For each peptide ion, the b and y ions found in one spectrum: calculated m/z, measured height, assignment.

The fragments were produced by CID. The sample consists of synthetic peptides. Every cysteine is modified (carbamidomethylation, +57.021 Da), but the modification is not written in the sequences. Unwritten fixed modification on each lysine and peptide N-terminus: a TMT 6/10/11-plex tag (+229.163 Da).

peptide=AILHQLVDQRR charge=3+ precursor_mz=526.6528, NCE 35
#1 '175.12': 23 <y1>
#2 '230.14': 86 <y3²⁺>
#3 '287.66': 3 <y4²⁺>
#4 '301.21': 10 <b1>
#5 '331.22': 1 <y2>
#6 '332.72': 25 <b4²⁺>
#7 '337.19': 2 <y5²⁺>
#8 '393.73': 8 <y6²⁺>
#9 '396.75': 100 <b5²⁺>
#10 '414.29': 41 <b2>
#11 '453.29': 36 <b6²⁺>
#12 '457.76': 14 <y7²⁺>
#13 '459.28': 21 <y3>
#14 '502.83': 12 <b7²⁺>
#15 '560.34': 26 <b8²⁺>
#16 '574.31': 9 <y4>
#17 '582.83': 5 <y9²⁺>
#18 '624.37': 3 <b9²⁺>
#19 '639.38': 7 <y10²⁺>
#20 '664.43': 32 <b4>
#21 '673.37': 10 <y5>
#22 '702.42': 75 <b10²⁺>
#23 '786.46': 5 <y6>
#24 '792.49': 4 <b5>
#25 '905.58': 3 <b6>
#26 '1004.65': 2 <b7>
#27 '1119.67': 36 <b8>
#28 '1247.73': 1 <b9>

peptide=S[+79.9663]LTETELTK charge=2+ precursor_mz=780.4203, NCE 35
#1 '376.28': 16 <y1>
#2 '397.17': 8 <b1>
#3 '477.32': 15 <y2>
#4 '510.25': 2 <b2>
#5 '590.41': 20 <y3>
#6 '611.30': 1 <b3>
#7 '719.45': 10 <y4>
#8 '740.34': 100 <b4>
#9 '820.50': 24 <y5>
#10 '949.54': 13 <y6>
#11 '970.43': 6 <b6>
#12 '1050.59': 17 <y7>
#13 '1083.52': 7 <b7>
#14 '1163.67': 13 <y8>
#15 '1184.56': 2 <b8>

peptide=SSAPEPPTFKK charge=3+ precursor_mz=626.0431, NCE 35
#1 '317.20': 2 <b1>
#2 '376.28': 5 <y1>
#3 '404.23': 4 <b2>
#4 '440.80': 3 <y3²⁺>
#5 '475.27': 16 <b3>
#6 '491.33': 2 <y4²⁺>
#7 '539.85': 4 <y5²⁺>
#8 '588.38': 100 <y6²⁺>
#9 '701.37': 62 <b5>
#10 '733.53': 3 <y2>
#11 '736.95': 4 <y9²⁺>
#12 '750.93': 4 <b10²⁺>
#13 '780.46': 5 <y10²⁺>
#14 '880.60': 2 <y3>
#15 '981.65': 1 <y4>
#16 '1078.70': 3 <y5>
#17 '1175.76': 2 <y6>

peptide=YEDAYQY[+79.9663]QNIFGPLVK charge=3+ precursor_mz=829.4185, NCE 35
#1 '343.24': 20 <y4²⁺>
#2 '371.75': 3 <y5²⁺>
#3 '376.28': 77 <y1>
#4 '445.29': 14 <y6²⁺>
#5 '475.34': 17 <y2>
#6 '501.83': 3 <y7²⁺>
#7 '558.85': 6 <y8²⁺>
#8 '588.43': 9 <y3>
#9 '622.88': 6 <y9²⁺>
#10 '637.30': 3 <b3>
#11 '685.48': 66 <y4>
#12 '708.34': 9 <b4>
#13 '742.50': 100 <y5>
#14 '744.40': 23 <y10²⁺>
#15 '808.43': 34 <y11²⁺>
#16 '871.40': 6 <b5>
#17 '889.57': 83 <y6>
#18 '925.48': 3 <y13²⁺>
#19 '999.46': 11 <b6>
#20 '1002.65': 9 <y7>
#21 '1047.51': 6 <y15²⁺>
#22 '1116.70': 6 <y8>
#23 '1242.49': 6 <b7>
#24 '1244.76': 3 <y9>
#25 '1370.55': 3 <b8>
#26 '1484.59': 6 <b9>
#27 '1597.68': 9 <b10>
#28 '1801.77': 3 <b12>

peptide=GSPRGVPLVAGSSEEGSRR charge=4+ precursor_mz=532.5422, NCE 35
#1 '175.12': 15 <y1>
#2 '209.63': 2 <y3²⁺>
#3 '238.14': 34 <y4²⁺>
#4 '287.19': 2 <b1>
#5 '302.66': 47 <y5²⁺>
#6 '314.19': 27 <b4²⁺>
#7 '331.22': 2 <y2>
#8 '342.70': 12 <b5²⁺>
#9 '345.83': 5 <y10³⁺>
#10 '367.18': 5 <y6²⁺>
#11 '374.22': 15 <b2>
#12 '378.85': 13 <y11³⁺>
#13 '392.24': 17 <b6²⁺>
#14 '410.70': 10 <y7²⁺>
#15 '416.55': 2 <y12³⁺>
#16 '418.25': 6 <y3>
#17 '440.76': 6 <b7²⁺>
#18 '448.90': 19 <y13³⁺>
#19 '454.22': 11 <y8²⁺>
#20 '471.28': 2 <b3>
#21 '475.27': 13 <y4>
#22 '481.92': 2 <y14³⁺>
#23 '482.73': 15 <y9²⁺>
#24 '497.31': 89 <b8²⁺>
#25 '500.93': 7 <y15³⁺>
#26 '518.24': 33 <y10²⁺>
#27 '546.84': 92 <b9²⁺>
#28 '552.96': 2 <y16³⁺>
#29 '567.78': 48 <y11²⁺>
#30 '582.36': 44 <b10²⁺>
#31 '585.32': 12 <y17³⁺>
#32 '604.32': 17 <y5>
#33 '610.87': 61 <b11²⁺>
#34 '614.33': 2 <y18³⁺>
#35 '624.32': 17 <y12²⁺>
#36 '627.38': 13 <b4>
#37 '651.68': 86 <b18³⁺>
#38 '654.39': 32 <b12²⁺>
#39 '672.85': 100 <y13²⁺>
#40 '684.40': 5 <b5>
#41 '697.90': 24 <b13²⁺>
#42 '722.38': 12 <y14²⁺>
#43 '733.36': 4 <y6>
#44 '750.89': 52 <y15²⁺>
#45 '762.42': 74 <b14²⁺>
#46 '783.47': 3 <b6>
#47 '820.39': 3 <y7>
#48 '826.94': 39 <b15²⁺>
#49 '828.94': 1 <y16²⁺>
#50 '855.45': 3 <b16²⁺>
#51 '898.97': 6 <b17²⁺>
#52 '907.42': 5 <y8>
#53 '993.60': 2 <b8>
#54 '1035.48': 1 <y10>
#55 '1092.67': 2 <b9>

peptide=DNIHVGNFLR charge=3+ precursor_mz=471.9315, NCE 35
#1 '175.12': 5 <y1>
#2 '288.20': 1 <y2>
#3 '345.20': 8 <b1>
#4 '353.21': 2 <y6²⁺>
#5 '355.20': 93 <b4²⁺>
#6 '404.73': 16 <b5²⁺>
#7 '421.74': 28 <y7²⁺>
#8 '433.24': 7 <b6²⁺>
#9 '435.27': 2 <y3>
#10 '459.24': 18 <b2>
#11 '490.26': 4 <b7²⁺>
#12 '535.30': 7 <y9²⁺>
#13 '549.31': 13 <y4>
#14 '563.80': 16 <b8²⁺>
#15 '572.32': 97 <b3>
#16 '606.34': 100 <y5>
#17 '620.34': 8 <b9²⁺>
#18 '705.40': 72 <y6>
#19 '709.38': 10 <b4>
#20 '842.46': 4 <y7>

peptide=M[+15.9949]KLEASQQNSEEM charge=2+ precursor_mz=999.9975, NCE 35
#1 '377.21': 2 <b1>
#2 '567.83': 5 <b6²⁺>
#3 '609.22': 4 <y5>
#4 '631.86': 5 <b7²⁺>
#5 '695.89': 24 <b8²⁺>
#6 '734.46': 7 <b2>
#7 '737.28': 5 <y6>
#8 '752.91': 43 <b9²⁺>
#9 '796.43': 17 <b10²⁺>
#10 '811.90': 4 <y12²⁺>
#11 '847.55': 17 <b3>
#12 '860.95': 89 <b11²⁺>
#13 '865.34': 6 <y7>
#14 '925.47': 100 <b12²⁺>
#15 '952.37': 8 <y8>
#16 '976.59': 29 <b4>
#17 '1023.40': 6 <y9>
#18 '1047.63': 21 <b5>
#19 '1134.66': 11 <b6>
#20 '1152.45': 3 <y10>
#21 '1262.72': 13 <b7>
#22 '1265.53': 4 <y11>
#23 '1390.78': 8 <b8>
#24 '1504.82': 1 <b9>
#25 '1622.79': 6 <y12>

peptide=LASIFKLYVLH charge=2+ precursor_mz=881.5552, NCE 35
#1 '269.16': 1 <y2>
#2 '343.25': 2 <b1>
#3 '414.29': 2 <b2>
#4 '501.32': 3 <b3>
#5 '531.29': 1 <y4>
#6 '559.87': 6 <b6²⁺>
#7 '614.41': 3 <b4>
#8 '616.41': 13 <b7²⁺>
#9 '644.38': 1 <y5>
#10 '697.94': 39 <b8²⁺>
#11 '747.48': 85 <b9²⁺>
#12 '761.48': 3 <b5>
#13 '804.02': 100 <b10²⁺>
#14 '1001.63': 2 <y6>
#15 '1118.73': 4 <b6>
#16 '1148.70': 4 <y7>
#17 '1231.82': 4 <b7>
#18 '1261.79': 1 <y8>
#19 '1348.82': 3 <y9>
#20 '1394.88': 4 <b8>
#21 '1419.86': 3 <y10>
#22 '1493.95': 6 <b9>
#23 '1607.03': 6 <b10>

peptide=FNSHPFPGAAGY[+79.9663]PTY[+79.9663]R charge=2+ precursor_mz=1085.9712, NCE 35
#1 '377.24': 14 <b1>
#2 '418.15': 6 <y2>
#3 '491.28': 17 <b2>
#4 '519.20': 3 <y3>
#5 '529.69': 7 <y8²⁺>
#6 '557.29': 6 <b8²⁺>
#7 '558.20': 4 <y9²⁺>
#8 '578.31': 15 <b3>
#9 '616.25': 27 <y4>
#10 '628.32': 4 <b10²⁺>
#11 '656.84': 2 <b11²⁺>
#12 '680.26': 6 <y11²⁺>
#13 '715.37': 82 <b4>
#14 '728.79': 5 <y12²⁺>
#15 '778.35': 7 <b12²⁺>
#16 '797.32': 2 <y13²⁺>
#17 '812.43': 3 <b5>
#18 '826.88': 2 <b13²⁺>
#19 '859.28': 7 <y5>
#20 '877.40': 2 <b14²⁺>
#21 '897.86': 9 <y15²⁺>
#22 '916.30': 18 <y6>
#23 '959.49': 100 <b6>
#24 '998.92': 11 <b15²⁺>
#25 '1056.55': 14 <b7>
#26 '1058.37': 19 <y8>
#27 '1113.57': 13 <b8>
#28 '1115.40': 16 <y9>
#29 '1184.60': 18 <b9>
#30 '1212.45': 64 <y10>
#31 '1255.64': 23 <b10>
#32 '1312.66': 6 <b11>
#33 '1359.52': 25 <y11>
#34 '1456.57': 68 <y12>
#35 '1555.69': 34 <b12>
#36 '1593.63': 4 <y13>
#37 '1680.66': 9 <y14>
#38 '1794.70': 7 <y15>
#39 '1996.82': 7 <b15>

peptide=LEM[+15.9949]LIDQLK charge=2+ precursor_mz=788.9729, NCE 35
#1 '376.28': 25 <y1>
#2 '472.30': 25 <b2>
#3 '617.42': 100 <y3>
#4 '732.42': 38 <b4>
#5 '845.50': 25 <b5>
#6 '960.53': 62 <b6>

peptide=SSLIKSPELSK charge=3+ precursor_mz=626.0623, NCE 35
#1 '288.70': 3 <y3²⁺>
#2 '317.20': 8 <b1>
#3 '376.28': 15 <y1>
#4 '404.23': 10 <b2>
#5 '445.26': 5 <y6²⁺>
#6 '463.31': 24 <y2>
#7 '494.33': 62 <b5²⁺>
#8 '517.32': 20 <b3>
#9 '537.85': 100 <b6²⁺>
#10 '576.39': 46 <y3>
#11 '586.38': 1 <b7²⁺>
#12 '630.40': 8 <b4>
#13 '650.90': 85 <b8²⁺>
#14 '680.43': 27 <y8²⁺>
#15 '705.43': 7 <y4>
#16 '707.44': 21 <b9²⁺>
#17 '736.98': 18 <y9²⁺>
#18 '750.96': 15 <b10²⁺>
#19 '780.49': 28 <y10²⁺>
#20 '802.49': 66 <y5>
#21 '889.52': 37 <y6>
#22 '987.66': 4 <b5>
#23 '1074.69': 3 <b6>
#24 '1300.79': 2 <b8>
#25 '1413.87': 1 <b9>

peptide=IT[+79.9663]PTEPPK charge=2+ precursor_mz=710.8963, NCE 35
#1 '343.25': 3 <b1>
#2 '376.28': 11 <y1>
#3 '473.33': 2 <y2>
#4 '524.27': 21 <b2>
#5 '570.38': 51 <y3>
#6 '699.42': 3 <y4>
#7 '851.41': 18 <b5>
#8 '897.52': 100 <y6>